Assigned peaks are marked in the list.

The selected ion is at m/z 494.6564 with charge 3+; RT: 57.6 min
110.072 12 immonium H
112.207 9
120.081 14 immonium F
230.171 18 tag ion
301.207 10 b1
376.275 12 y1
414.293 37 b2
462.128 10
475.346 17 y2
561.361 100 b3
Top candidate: [TMT6plex]-ALFPHVLVK[TMT6plex]
Chance of being right: 0.99
Mods: a TMT 6/10/11-plex tag on the N-terminus and a TMT 6/10/11-plex tag on K9; Chemical formula: C67[13C]8H122N14[15N]2O14; Precursor error: -4.2 ppm; Share of listed intensity explained: 92%; Cleavages seen: 5 of 8; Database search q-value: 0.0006; Observed mass: 1480.947 Da; Order taken from the database: P4-L7

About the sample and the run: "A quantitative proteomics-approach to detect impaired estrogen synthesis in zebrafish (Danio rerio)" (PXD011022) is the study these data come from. Sampled organism(s): Danio rerio. Sample details: material: testis; time: 21 days exposure. Digest: trypsin. The spectra were recorded on Q Exactive.